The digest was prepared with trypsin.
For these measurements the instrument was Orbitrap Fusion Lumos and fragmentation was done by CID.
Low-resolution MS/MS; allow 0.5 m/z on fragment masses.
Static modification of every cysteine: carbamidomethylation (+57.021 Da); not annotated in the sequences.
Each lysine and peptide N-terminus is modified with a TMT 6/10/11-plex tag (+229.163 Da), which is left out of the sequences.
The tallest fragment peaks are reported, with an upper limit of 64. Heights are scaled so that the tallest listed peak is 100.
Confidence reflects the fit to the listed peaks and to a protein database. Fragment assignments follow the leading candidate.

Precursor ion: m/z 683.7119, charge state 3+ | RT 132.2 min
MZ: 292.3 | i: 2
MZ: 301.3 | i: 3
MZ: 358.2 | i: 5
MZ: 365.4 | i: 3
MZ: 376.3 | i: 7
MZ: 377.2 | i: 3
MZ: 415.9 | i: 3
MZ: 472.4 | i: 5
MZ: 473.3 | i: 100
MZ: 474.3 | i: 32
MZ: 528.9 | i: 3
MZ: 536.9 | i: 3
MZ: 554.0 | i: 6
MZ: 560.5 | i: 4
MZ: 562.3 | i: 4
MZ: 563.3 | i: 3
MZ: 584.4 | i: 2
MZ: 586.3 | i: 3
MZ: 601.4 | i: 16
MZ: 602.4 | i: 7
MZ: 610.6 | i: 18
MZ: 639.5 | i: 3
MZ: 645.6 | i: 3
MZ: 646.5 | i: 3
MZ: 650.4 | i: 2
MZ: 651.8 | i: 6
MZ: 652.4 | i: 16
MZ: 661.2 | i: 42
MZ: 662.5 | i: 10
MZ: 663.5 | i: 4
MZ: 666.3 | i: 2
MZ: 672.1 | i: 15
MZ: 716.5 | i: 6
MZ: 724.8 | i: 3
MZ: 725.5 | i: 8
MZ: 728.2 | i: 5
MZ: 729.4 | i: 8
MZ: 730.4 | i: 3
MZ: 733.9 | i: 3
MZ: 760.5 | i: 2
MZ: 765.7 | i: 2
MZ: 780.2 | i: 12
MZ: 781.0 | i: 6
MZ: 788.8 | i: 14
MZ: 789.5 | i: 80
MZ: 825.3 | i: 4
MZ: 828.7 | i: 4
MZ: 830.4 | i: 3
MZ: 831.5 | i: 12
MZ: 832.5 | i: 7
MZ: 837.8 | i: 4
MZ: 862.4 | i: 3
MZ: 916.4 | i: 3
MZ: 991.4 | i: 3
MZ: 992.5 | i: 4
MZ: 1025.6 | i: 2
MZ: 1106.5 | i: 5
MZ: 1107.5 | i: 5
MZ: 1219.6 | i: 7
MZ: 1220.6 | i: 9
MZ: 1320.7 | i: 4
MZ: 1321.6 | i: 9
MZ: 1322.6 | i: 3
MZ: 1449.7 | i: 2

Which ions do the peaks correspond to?
301.3 → y3 2+
376.3 → y1
472.4 → y6 2+
473.3 → y2
474.3 → y2 iso1
562.3 → b3
584.4 → y3-NH3
601.4 → y3
602.4 → y3 iso1
610.6 → b9 2+
651.8 → b10-H2O 2+
661.2 → b10 2+ or b4
666.3 → y9 2+
724.8 → b11 2+
729.4 → y4
730.4 → y4 iso1
780.2 → b12-H2O 2+
788.8 → b12 2+
830.4 → y5
831.5 → b6
832.5 → b6 iso1
991.4 → b7
1106.5 → b8
1219.6 → b9
1320.7 → b10

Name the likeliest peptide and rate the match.
1. FGQVGLCDLTQQPK, probability 99%

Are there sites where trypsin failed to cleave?
There are none.

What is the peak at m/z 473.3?
The ion at m/z 473.3 is y2, corresponding to the last 2 residues (PK), charge 1+.

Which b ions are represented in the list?
b3, b6, b7, b8, b9, b10, b11 and b12.

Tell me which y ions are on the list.
y1, y2, y3, y4, y5, y6 and y9.